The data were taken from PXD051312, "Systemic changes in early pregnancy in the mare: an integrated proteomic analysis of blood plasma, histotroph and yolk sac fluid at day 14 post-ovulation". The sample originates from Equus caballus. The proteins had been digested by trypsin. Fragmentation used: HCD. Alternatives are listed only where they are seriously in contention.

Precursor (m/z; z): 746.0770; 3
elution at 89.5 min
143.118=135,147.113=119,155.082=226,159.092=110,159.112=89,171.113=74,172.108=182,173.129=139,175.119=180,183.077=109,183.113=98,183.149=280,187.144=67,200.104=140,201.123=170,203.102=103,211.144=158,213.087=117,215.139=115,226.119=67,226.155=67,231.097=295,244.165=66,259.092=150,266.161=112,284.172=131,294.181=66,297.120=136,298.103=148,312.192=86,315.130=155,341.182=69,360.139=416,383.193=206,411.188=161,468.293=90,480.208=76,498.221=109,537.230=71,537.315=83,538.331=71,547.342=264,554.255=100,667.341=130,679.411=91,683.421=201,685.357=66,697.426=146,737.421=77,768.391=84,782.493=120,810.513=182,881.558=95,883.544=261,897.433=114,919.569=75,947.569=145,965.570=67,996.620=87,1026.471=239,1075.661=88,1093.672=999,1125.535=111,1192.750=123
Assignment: QADLSGITEEVPLTVSKALHK
ID confidence: 0.99
Molecular formula: C98H166N26O33; Calculated mass: 2235.2111 Da; Mass error: -0.8 ppm; Intensity explained: 76%; Cleavages seen: 12 of 20; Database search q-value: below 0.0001; Stretches of unproven order: Q1-A2, L4-I7, T8-E10, S16-K17, A18-L19
Fragment matches: 143.12 internal GI-CO | 147.11 y1 | 171.11 internal GI | 172.11 a2 | 173.13 internal LS-CO | 183.08 b2-NH3 | 183.11 internal LS-H2O | 183.15 internal PL-CO | 187.14 internal IT-CO | 200.10 b2 | 201.12 internal LS | 203.10 internal TE-CO | 211.14 internal PL | 213.09 internal TE-H2O | 215.14 internal IT | 231.10 internal TE | 259.09 internal EE | 266.16 y2-H2O | 284.17 y2 | 294.18 internal PLT-H2O | 297.12 b3-H2O | 298.10 b3-NH3 | 312.19 internal PLT | 315.13 b3 | 360.14 internal TEE | 411.19 b4-NH3 | 468.29 y4 | 498.22 b5-NH3 | 538.33 y10-H2O²⁺ | 547.34 y10²⁺ | 554.26 b6-H2O | 667.34 b7-H2O | 683.42 y6 | 685.36 b7 | 768.39 b8-H2O | 782.49 y7 | 883.54 y8 | 897.43 b9-H2O | 996.62 y9 | 1026.47 b10-H2O | 1075.66 y10-H2O | 1093.67 y10 | 1125.54 b11-H2O | 1192.75 y11